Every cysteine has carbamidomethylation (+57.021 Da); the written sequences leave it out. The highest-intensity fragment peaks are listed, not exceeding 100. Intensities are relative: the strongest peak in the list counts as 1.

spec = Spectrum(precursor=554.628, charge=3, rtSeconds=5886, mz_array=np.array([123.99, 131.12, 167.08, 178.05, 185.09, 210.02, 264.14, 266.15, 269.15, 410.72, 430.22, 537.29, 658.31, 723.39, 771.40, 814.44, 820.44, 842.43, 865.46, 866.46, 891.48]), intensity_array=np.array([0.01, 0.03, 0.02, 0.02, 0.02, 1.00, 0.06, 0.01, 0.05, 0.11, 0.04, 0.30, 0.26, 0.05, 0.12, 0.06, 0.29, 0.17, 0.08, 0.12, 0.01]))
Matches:
- RCLPMLAPSVPHQR, probability 99%
Formula: C71H120N24O18S2 | Bonds covered: 7 of 13
Ion assignments:
167.08 → PS-H2O internal
185.09 → PS internal
264.14 → b4^2
269.15 → y4^2
410.72 → y7^2
430.22 → b3
537.29 → y4
658.31 → b5
723.39 → y6
771.40 → b6
814.44 → a7
820.44 → y7
842.43 → b7
891.48 → y8

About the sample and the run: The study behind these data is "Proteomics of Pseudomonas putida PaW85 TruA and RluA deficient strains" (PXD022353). The sample originates from Pseudomonas putida KT2440. Sample details: strain: PaW85 (KT2440 isogenic); material: whole cells; genotype: truA deletion; medium: M9 glucose + casamino acids; time: mid-log phase. Enzyme: trypsin. The mass spectrometer was LTQ Orbitrap XL.